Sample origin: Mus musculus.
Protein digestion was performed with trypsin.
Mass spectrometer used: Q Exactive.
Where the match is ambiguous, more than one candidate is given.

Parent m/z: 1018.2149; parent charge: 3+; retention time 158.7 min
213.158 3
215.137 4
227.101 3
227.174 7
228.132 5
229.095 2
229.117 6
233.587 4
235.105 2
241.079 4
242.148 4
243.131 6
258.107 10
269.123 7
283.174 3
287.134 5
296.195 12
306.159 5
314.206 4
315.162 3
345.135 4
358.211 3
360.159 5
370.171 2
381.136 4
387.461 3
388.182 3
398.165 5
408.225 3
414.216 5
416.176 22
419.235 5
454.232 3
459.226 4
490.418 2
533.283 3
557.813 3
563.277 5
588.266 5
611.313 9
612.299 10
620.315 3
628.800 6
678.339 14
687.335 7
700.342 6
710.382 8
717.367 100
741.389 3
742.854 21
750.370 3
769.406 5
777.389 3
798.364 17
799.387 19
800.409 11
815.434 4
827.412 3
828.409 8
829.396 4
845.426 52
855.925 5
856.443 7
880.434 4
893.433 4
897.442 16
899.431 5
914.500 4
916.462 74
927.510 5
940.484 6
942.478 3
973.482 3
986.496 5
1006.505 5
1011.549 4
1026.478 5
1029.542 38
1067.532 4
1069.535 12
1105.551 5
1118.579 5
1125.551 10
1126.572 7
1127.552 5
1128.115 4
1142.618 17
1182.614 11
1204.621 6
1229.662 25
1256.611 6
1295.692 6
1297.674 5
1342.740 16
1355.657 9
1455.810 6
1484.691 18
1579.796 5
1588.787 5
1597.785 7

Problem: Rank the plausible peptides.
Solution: ASQEPVWVEVMVEILLSLLAQPSNLMR (99%)

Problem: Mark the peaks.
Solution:
215.14	internal EI-CO
227.10	internal EP
227.17	internal IL
228.13	internal NL
229.12	internal VE
243.13	internal EI
258.11	internal QE
269.12	b3-H2O
287.13	b3
296.20	internal LLS-H2O
306.16	y2
314.21	internal LLS
315.16	internal SNL
345.14	internal SQE
360.16	internal EVM
388.18	a4
398.17	b4-H2O
414.22	y7-H2O 2+
416.18	b4
419.24	y3
459.23	internal VEVM
533.28	y4
611.31	internal PVWVE
612.30	b6
620.32	y5
700.34	y6-NH3
710.38	internal PVWVEV
717.37	y6
798.36	b7
827.41	y7-H2O
828.41	y7-NH3
845.43	y7
897.44	b8
899.43	y8-NH3
916.46	y8
1026.48	b9
1029.54	y9
1125.55	b10
1128.12	y20 2+
1142.62	y10
1229.66	y11
1342.74	y12
1355.66	b12
1455.81	y13
1484.69	b13
1597.79	b14